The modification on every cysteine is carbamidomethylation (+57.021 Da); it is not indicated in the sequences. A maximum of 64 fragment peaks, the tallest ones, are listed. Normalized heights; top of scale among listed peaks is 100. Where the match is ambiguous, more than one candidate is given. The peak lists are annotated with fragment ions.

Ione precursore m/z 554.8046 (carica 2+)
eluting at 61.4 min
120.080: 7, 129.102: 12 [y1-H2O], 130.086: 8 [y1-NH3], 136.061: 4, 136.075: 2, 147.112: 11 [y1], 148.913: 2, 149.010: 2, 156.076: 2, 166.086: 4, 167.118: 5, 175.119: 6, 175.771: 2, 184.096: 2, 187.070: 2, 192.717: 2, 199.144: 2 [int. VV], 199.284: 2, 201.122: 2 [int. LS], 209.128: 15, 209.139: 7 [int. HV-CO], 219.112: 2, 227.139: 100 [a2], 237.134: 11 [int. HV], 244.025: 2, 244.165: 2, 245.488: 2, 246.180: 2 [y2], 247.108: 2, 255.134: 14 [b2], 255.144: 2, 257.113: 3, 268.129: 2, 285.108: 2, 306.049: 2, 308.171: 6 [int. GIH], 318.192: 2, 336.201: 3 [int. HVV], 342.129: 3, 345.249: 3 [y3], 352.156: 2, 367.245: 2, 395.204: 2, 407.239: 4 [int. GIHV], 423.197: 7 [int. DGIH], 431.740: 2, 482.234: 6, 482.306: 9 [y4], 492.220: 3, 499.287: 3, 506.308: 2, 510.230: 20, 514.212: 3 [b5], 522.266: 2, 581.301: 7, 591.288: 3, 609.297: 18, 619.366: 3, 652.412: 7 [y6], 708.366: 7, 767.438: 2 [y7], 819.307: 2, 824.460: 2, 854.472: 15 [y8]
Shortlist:
- (+26)-DLSDGIHVVK - fairly confident, 85%
Theoretical neutral mass: 1107.5924 Da
Precursor mass error: +2.0 ppm
Intensity explained: 58%
Backbone bonds with an ion: 8 of 9
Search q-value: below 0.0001
Residues whose order the peaks leave open: D1-L2

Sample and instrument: The sample analysed here came from Homo sapiens. The sample: strain: OCI-AML5; material: cells. The digesting enzyme was trypsin. The spectra come from Q Exactive HF, and fragmentation was by HCD.